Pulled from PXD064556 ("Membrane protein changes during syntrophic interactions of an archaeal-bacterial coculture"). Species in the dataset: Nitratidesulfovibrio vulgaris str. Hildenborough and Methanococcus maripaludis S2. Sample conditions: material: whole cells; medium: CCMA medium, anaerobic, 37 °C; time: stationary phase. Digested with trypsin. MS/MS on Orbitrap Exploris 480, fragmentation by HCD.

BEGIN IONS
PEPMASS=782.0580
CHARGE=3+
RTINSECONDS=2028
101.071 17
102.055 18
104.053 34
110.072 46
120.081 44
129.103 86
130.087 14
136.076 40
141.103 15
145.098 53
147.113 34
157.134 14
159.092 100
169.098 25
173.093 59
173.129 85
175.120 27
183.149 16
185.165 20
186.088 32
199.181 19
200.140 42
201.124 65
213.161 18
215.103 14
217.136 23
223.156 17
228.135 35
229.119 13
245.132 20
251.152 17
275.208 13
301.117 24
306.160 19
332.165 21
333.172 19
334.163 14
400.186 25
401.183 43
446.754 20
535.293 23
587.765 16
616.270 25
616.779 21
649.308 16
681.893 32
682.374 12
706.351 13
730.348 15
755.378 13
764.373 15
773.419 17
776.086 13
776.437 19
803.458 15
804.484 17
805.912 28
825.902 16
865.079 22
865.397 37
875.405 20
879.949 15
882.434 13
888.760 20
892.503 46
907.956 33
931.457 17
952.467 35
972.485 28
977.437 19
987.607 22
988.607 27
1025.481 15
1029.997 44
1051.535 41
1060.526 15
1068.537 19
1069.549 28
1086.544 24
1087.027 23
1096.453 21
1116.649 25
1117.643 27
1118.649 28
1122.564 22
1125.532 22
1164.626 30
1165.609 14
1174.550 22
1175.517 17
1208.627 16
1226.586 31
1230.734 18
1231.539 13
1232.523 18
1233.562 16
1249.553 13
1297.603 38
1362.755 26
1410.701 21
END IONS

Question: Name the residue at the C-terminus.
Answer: Residue: arginine (R).

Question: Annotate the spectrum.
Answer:
102.055: Imm-E
110.072: Imm-H
120.081: Imm-F
145.098: a(2)
173.093: b(2)
175.120: y(1)
229.119: y(4)-NH3²⁺
649.308: y(12)²⁺
755.378: y(14)²⁺
764.373: b(15)²⁺
805.912: y(15)²⁺
907.956: y(17)²⁺
931.457: y(8)
972.485: y(18)²⁺
1029.997: y(19)²⁺
1086.544: y(20)²⁺
1125.532: y(10)
1226.586: y(11)
1297.603: y(12)
1410.701: y(13)

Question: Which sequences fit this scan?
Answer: TAIDEGFTVLATGHNLDDEVAR (confident)